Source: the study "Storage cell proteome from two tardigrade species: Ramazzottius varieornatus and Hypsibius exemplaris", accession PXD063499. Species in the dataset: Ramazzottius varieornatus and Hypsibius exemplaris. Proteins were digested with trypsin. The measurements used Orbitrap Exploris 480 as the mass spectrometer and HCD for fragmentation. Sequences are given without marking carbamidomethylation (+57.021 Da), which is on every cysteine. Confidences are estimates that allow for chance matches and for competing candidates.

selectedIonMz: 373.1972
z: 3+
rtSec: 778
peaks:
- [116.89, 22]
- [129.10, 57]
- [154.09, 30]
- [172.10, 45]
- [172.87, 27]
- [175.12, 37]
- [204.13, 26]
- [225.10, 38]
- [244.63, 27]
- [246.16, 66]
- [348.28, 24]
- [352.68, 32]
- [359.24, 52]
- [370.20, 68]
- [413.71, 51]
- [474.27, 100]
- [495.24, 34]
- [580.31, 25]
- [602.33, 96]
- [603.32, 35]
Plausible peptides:
1) KYSHQDIAR - 99%
PTMs: none
Error: +1.9 ppm
Intensity explained: 61%
From protein: Fructose-bisphosphate aldolase (RvY_13880, A0A1D1VR71)
Residues: 256-264
Precursor neutral mass: 1116.570 Da
Labelled peaks: {"y4": 474.27, "y5": 602.33, "y6 2+": 370.20, "y2": 246.16, "y3": 359.24, "y7 2+": 413.71, "internal SH": 225.10, "y1": 175.12, "y8 2+": 495.24}